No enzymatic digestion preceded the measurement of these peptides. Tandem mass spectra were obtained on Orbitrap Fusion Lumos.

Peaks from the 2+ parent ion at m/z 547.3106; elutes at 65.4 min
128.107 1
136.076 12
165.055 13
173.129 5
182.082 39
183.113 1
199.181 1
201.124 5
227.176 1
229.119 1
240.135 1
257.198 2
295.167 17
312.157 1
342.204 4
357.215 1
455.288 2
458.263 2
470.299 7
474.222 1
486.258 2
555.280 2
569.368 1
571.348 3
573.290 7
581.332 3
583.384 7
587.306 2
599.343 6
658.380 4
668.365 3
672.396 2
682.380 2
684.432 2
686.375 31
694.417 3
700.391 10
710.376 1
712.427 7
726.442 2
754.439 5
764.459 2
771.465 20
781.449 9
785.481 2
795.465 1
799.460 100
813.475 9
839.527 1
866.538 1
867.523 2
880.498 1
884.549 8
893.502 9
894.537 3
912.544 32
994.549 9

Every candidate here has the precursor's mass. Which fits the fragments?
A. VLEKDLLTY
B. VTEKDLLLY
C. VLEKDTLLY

The answer is B, VTEKDLLLY.

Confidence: 99%
Fragment assignments:
136.076  immonium Y
173.129  a2
182.082  y1
183.113  b2-H2O
199.181  internal-LL-CO
201.124  b2
227.176  internal-LL
229.119  internal-DL
295.167  y2
312.157  b3-H2O
342.204  internal-DLL
357.215  internal-KDL
455.288  internal-DLLL
458.263  b4
470.299  internal-KDLL
474.222  internal-TEKD
486.258  internal-EKDL
555.280  b5-H2O
573.290  b5
658.380  a6
668.365  b6-H2O
686.375  b6
764.459  y6
771.465  a7
781.449  b7-H2O
799.460  b7
884.549  a8
893.502  y7
894.537  b8-H2O
912.544  b8
994.549  y8